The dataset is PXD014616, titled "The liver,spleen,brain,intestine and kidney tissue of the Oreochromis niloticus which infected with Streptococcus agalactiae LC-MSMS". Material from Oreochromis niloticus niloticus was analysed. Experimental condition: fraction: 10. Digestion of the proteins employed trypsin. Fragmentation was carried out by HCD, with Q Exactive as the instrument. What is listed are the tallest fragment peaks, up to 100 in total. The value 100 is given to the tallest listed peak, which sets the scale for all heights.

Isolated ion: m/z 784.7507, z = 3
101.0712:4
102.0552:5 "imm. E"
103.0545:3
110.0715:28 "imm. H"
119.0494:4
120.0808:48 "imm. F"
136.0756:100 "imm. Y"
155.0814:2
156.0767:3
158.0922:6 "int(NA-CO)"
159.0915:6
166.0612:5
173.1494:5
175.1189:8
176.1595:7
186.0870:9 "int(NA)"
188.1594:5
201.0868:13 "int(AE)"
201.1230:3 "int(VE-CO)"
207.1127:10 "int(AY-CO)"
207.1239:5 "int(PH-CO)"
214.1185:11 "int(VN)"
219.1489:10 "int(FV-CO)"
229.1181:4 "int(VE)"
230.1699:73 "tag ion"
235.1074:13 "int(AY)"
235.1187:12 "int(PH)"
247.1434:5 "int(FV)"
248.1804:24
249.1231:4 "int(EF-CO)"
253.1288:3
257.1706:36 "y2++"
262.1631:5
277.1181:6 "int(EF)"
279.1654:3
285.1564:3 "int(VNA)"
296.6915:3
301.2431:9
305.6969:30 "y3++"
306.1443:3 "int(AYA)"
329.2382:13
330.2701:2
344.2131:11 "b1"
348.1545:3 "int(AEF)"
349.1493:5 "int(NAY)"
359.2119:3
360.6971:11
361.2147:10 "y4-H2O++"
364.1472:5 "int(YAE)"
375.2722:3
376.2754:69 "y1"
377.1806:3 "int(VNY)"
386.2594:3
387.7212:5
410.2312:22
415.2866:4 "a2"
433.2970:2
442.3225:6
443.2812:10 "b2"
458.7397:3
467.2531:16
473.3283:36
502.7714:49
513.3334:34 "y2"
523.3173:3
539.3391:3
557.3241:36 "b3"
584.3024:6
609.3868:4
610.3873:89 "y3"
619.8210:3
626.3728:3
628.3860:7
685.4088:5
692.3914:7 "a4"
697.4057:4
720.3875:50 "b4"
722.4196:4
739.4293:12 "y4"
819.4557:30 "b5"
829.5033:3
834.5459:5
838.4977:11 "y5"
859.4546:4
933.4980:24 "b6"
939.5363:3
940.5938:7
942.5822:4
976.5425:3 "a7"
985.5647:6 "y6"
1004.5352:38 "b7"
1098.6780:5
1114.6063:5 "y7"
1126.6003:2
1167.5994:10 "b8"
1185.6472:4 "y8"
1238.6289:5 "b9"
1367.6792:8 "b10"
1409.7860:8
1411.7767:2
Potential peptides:
  [+229.1629]-NVNYVNAYAEFVEPHK[+229.1629] [99%]
PTMs: a TMT 6/10/11-plex tag on the N-terminus and a TMT 6/10/11-plex tag on K16 | Molecular formula: C103[13C]8H164N24[15N]2O30 | Theoretical neutral mass: 2351.2316 Da | Matched intensity: 72% | Bonds covered: 15 of 15 | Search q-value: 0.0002 | Taxon: Oreochromis niloticus | Observed mass: 2351.230 Da
Looks chimeric with: [+229.1629]-VIADLEASYK[+229.1629]/2 at m/z 783.96, with b2 = 442.3225 | y2 = 539.3391 | y3 = 626.3728 | b4 = 628.3860 | y4 = 697.4057 | y6 = 939.5363